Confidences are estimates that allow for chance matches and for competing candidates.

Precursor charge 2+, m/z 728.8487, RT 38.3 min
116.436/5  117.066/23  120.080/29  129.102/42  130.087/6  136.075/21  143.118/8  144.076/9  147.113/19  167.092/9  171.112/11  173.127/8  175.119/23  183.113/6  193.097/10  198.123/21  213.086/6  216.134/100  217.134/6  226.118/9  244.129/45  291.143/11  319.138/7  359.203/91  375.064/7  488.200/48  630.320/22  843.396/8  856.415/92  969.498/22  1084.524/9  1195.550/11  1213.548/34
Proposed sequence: [Carbamidomethyl]-SVEDLPEGVDPSR
Probability: 0.65
Alternatives: nothing close
Ions assigned: 117.066 (a1) | 175.119 (y1) | 213.086 (DP internal) | 216.134 (a2) | 226.118 (b2-H2O) | 244.129 (b2) | 359.203 (y3) | 488.200 (b4) | 630.320 (y6) | 856.415 (y8) | 969.498 (y9) | 1084.524 (y10) | 1195.550 (b11)

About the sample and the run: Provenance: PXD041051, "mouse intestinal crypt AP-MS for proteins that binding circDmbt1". The origin of the sample is Mus musculus. The sample was digested using trypsin. Peptides were fragmented with HCD and the spectra were recorded on Q Exactive.